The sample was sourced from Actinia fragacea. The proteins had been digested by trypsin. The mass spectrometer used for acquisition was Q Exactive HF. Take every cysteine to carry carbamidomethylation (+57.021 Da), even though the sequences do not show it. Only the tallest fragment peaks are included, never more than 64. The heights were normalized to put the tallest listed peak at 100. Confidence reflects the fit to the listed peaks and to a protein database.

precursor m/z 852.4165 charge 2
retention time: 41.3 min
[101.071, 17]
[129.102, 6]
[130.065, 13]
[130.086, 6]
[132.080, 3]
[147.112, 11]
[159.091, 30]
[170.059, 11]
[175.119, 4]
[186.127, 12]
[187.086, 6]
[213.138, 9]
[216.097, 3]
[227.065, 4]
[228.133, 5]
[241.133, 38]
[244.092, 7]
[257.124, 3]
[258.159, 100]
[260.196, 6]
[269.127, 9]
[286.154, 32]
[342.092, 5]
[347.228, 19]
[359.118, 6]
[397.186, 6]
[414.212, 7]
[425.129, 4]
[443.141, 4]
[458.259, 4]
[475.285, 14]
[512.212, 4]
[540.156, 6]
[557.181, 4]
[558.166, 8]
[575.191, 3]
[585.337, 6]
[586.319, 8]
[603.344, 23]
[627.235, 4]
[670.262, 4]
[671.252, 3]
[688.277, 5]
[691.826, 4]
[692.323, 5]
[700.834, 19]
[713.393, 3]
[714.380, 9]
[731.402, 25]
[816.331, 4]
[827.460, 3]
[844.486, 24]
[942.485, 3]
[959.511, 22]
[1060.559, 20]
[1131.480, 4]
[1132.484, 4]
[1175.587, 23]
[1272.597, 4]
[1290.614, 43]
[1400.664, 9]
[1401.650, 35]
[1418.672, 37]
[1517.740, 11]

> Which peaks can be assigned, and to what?
y1: 147.112
y2: 260.196
y3: 347.228
y4: 475.285
y5: 603.344
y6: 731.402
y7: 844.486
y8: 959.511
y9: 1060.559
y10: 1175.587
y11: 1290.614
y12: 1418.672
y13: 1517.740
b2: 286.154
b3: 414.212
y1-H2O: 129.102
y1-NH3: 130.086
y4-NH3: 458.259
y5-H2O: 585.337
y5-NH3: 586.319
y6-H2O: 713.393
y6-NH3: 714.380
y7-NH3: 827.460
y8-NH3: 942.485
y11-H2O: 1272.597
y12-H2O: 1400.664
y12-NH3: 1401.650
y12-H2O 2+: 700.834
b3-NH3: 397.186
b4-NH3: 512.212
b5-NH3: 627.235
a2: 258.159
int. QS: 216.097
int. VQ: 228.133
int. QD: 244.092
int. QQ: 257.124
int. QDD: 359.118
imm. Q: 101.071
imm. W: 159.091

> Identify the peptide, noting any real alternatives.
WVQDDTDLQQQSLK
Match confidence: near certain

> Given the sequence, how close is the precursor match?
With a calculated m/z of 852.4154, the error comes to +1.3 ppm.

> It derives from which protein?
Spectrin beta chain (LOC116290061, A0A6P8HCV3, Actinia tenebrosa), residues 1173 to 1186.

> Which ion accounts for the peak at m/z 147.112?
The peak at m/z 147.112 comes from y1, that is, the last residue (K), charge 1+.